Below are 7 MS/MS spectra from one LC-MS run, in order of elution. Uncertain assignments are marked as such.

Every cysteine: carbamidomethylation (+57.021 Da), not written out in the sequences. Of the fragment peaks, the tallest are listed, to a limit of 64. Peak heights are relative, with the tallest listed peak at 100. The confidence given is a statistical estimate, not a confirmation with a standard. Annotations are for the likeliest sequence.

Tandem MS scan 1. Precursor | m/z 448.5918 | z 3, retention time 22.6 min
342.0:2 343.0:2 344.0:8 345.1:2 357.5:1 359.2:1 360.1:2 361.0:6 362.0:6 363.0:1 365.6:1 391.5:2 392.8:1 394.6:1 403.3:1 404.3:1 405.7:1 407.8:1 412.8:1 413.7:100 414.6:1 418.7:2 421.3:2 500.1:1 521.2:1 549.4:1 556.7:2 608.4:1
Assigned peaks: no assignments
Peptide candidates: no reliable match

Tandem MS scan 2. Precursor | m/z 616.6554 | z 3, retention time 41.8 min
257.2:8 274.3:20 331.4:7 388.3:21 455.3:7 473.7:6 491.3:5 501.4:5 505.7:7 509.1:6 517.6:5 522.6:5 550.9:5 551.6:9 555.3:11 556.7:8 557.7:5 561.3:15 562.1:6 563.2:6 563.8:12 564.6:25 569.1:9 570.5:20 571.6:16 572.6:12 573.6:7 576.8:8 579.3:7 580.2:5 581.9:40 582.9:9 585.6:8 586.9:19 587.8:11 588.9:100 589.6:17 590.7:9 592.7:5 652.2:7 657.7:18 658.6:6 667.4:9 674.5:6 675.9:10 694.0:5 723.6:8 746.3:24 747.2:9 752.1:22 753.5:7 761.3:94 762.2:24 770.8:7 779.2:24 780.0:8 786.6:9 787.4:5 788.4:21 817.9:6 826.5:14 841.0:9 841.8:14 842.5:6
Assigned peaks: no assignments
Peptide candidates: no confident match

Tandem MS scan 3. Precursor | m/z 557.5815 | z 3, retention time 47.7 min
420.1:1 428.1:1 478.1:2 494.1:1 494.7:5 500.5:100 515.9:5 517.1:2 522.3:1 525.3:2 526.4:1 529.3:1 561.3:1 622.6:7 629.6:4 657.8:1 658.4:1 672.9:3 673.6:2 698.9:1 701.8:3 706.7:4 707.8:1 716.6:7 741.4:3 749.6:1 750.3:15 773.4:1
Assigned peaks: no assignments
Peptide candidates: unidentified

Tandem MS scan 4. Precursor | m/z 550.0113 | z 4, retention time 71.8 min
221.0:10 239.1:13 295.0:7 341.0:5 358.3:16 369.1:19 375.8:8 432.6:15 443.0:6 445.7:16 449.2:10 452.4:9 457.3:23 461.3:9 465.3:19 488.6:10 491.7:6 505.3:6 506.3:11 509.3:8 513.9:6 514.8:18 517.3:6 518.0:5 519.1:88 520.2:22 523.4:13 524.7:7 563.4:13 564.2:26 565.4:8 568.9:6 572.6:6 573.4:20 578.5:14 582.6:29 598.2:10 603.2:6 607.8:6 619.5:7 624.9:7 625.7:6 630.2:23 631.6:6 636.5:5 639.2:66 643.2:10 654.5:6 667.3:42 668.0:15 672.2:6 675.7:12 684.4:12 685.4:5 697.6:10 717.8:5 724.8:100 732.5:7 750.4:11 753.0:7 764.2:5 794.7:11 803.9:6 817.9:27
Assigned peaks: no assignments
Peptide candidates: unknown

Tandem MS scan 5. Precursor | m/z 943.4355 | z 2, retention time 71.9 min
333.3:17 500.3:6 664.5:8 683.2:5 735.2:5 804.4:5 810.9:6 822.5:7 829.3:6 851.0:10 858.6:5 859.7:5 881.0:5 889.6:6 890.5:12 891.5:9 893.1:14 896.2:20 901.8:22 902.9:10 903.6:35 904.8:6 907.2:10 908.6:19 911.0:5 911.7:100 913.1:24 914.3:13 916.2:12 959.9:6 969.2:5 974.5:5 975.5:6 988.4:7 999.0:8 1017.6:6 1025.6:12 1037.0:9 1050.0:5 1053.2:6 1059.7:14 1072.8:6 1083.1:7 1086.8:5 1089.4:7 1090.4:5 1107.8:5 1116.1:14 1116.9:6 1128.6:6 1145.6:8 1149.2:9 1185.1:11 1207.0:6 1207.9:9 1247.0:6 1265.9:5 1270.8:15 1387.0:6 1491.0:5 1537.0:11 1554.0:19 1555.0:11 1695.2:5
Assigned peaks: y2 (333.3), y7 (908.6), y8 (1037.0), y10 (1270.8), b10 (1107.8), b14 (1554.0), y7-H2O (890.5), a8 (822.5), b14 13C (1555.0)
Peptide candidates: {"NGEVTDSFKEM(ox)ALDWK": "likely"}

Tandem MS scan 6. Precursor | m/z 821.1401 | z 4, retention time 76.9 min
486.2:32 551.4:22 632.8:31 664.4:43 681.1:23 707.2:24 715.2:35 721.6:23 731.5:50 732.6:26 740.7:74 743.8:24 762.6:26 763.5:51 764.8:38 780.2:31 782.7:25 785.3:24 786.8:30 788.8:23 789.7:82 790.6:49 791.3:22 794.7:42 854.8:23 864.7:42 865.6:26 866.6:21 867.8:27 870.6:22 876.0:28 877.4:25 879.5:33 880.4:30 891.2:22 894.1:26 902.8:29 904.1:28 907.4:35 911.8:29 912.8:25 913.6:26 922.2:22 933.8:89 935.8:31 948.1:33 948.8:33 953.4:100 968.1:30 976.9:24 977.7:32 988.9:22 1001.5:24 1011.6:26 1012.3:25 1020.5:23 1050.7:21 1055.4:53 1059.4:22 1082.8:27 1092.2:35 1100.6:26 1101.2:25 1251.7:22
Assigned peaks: y4 (551.4), y5 (664.4), y6 (763.5), y7 (864.7), y8 (935.8), y9 (1082.8), y16^2 (879.5), y17^2 (948.1), b17^2 (976.9), b18^2 (1020.5), b19^2 (1100.6), b15-H2O^2 (904.1), b18-H2O^2 (1011.6), y17^3 or b16^3 (632.8), y14^2 or y21^3 (786.8), y24^3 or b7-H2O (907.4), y7 13C (865.6)
Peptide candidates: {"YYVHCTTEGYIHGENAGSCFATVLYLKK": "confident"}
Intensity explained: 25%

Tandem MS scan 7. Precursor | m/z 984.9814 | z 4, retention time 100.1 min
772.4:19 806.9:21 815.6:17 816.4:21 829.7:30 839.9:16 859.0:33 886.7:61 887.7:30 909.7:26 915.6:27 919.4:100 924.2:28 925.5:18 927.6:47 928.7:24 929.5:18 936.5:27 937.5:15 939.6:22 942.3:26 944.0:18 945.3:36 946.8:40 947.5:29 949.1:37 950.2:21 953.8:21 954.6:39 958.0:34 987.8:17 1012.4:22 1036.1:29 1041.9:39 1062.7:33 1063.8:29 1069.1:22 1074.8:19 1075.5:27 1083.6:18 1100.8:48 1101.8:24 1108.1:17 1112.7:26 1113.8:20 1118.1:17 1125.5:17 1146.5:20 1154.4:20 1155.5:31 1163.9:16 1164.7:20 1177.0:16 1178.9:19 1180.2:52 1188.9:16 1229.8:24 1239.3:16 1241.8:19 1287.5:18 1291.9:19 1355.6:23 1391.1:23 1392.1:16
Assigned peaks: y7 (772.4), y8 (829.7), y9 (886.7), y10 (987.8), y11 (1100.8), y12 (1229.8), y19^2 (1062.7), y21^2 (1177.0), y24^2 (1355.6), y25^2 (1391.1), y25^3 (927.6), y28^3 (1041.9), b7 (815.6), b24^3 (946.8), b31^3 or b20-H2O^2 (1155.5), y9 13C (887.7), y11 13C (1101.8)
Peptide candidates: {"YTHNEAVITQAEVEEVHQFTPFHEITGGNAIVEAR": "probable"}
Intensity explained: 31%

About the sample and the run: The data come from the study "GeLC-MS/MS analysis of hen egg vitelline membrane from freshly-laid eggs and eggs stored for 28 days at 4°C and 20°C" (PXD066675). The sample analysed here came from Gallus gallus. The study asks how the proteome of the hen egg vitelline membrane changes during 28 days of egg storage at 4 °C and at 20 °C. Membranes from freshly laid eggs and from stored eggs were pooled (six pools of four eggs per condition) and analysed by label-free GeLC-MS/MS in technical triplicate. Sample details: strain: Lohmann Tradition laying hens; material: egg vitelline membrane; time: 0 days (freshly laid); treatment: none (freshly laid). The proteins had been digested by trypsin. Recorded on LTQ Orbitrap Velos. Fragment tolerance: 0.5 m/z.